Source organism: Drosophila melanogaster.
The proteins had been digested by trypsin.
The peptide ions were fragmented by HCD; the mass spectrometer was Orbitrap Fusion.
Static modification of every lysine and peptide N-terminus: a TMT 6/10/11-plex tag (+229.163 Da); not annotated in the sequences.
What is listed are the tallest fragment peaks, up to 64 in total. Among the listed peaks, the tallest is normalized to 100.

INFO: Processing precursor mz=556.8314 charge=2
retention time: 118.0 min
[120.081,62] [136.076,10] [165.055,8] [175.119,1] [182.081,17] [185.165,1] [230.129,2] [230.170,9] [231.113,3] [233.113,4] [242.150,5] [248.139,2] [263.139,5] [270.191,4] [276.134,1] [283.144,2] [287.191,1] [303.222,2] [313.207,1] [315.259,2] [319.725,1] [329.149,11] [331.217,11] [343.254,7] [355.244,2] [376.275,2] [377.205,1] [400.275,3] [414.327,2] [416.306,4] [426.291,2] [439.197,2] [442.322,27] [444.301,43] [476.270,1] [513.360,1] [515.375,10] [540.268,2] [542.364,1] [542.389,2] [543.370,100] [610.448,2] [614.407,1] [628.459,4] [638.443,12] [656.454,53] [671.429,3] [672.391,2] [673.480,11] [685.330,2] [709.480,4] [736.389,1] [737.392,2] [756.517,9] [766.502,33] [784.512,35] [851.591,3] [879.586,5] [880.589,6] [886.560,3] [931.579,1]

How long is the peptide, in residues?
7 residues long.

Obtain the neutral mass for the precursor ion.
1111.648 Da, which is the difference m/z − 1.00728 multiplied by 2.

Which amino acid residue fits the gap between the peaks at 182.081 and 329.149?
Here the gap is 147.068, a match for phenylalanine (F) with its residue mass of 147.068.

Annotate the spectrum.
y1 at 182.08; y2 at 329.15; b1 at 331.22; b2 at 444.30; b3 at 543.37; b4 at 656.45; b5 at 784.51; b6 at 931.58; y3-H2O at 439.20; b2-H2O at 426.29; b4-H2O at 638.44; b5-H2O at 766.50; a1 at 303.22; a2 at 416.31; a3 at 515.38; a4 at 628.46; a5 at 756.52; LQ internal at 242.15; QF-CO internal at 248.14; QF internal at 276.13; immonium F at 120.08; immonium Y at 136.08; cleaved tag at 230.17

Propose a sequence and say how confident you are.
1. TLVLQFY 99%

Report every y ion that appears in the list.
y1 and y2.